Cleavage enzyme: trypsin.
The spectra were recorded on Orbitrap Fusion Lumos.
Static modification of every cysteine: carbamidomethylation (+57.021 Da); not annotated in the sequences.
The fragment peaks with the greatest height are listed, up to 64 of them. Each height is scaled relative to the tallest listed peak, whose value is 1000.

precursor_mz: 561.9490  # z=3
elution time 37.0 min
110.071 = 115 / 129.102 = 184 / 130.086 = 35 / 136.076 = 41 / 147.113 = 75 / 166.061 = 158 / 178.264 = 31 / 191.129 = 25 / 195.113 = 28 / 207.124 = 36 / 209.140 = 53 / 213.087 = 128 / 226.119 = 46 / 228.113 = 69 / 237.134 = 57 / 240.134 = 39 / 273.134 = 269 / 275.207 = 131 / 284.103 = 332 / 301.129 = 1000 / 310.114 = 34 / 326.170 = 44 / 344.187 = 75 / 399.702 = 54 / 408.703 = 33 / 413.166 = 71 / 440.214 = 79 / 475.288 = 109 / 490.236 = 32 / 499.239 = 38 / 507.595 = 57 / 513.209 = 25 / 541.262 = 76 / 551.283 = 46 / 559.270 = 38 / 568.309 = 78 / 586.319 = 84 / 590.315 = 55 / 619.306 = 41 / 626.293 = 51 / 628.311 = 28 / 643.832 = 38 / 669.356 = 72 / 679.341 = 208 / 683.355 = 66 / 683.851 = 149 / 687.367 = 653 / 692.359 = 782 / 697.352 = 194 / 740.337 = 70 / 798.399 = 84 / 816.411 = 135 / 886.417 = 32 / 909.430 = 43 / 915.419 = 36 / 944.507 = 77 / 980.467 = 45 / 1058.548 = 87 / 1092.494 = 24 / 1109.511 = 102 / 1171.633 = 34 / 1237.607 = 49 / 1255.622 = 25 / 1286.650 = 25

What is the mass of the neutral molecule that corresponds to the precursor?
Applying (m/z − 1.00728) × 3 yields 1682.825 Da.

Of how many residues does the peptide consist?
Number of residues: 14.

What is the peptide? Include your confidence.
YHPDINKEPDAEKK 99%

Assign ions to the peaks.
y_1 +K 147.113, y_2 +K 275.207, y_4 +AE 475.288, y_5 +D 590.315, y_6 +P 687.367, y_6++ 344.187, y_7 +E 816.411, y_8 +K 944.507, y_9 +N 1058.548, y_10 +I 1171.633, y_10++ 586.319, y_11 +D 1286.650, y_11++ 643.832, y_12++ +P 692.359, y_13+++ +H 507.595, b_2 +YH 301.129, b_4 +PD 513.209, b_5 +I 626.293, b_6 +N 740.337, b_8++ +KE 499.239, y_1-H2O 129.102, y_1-NH3 130.086, y_6-H2O 669.356, y_7-H2O 798.399, y_7-H2O++ 399.702, y_12-H2O++ 683.355, y_12-NH3++ 683.851, b_8-H2O++ 490.236, a_2 273.134, internal PD 213.087, internal PDI 326.170, internal EPDA 413.166, internal PDIN 440.214, internal PDAEK 541.262, internal PDINK 568.309, internal PDINKE 697.352, imm(H) 110.071, imm(Y) 136.076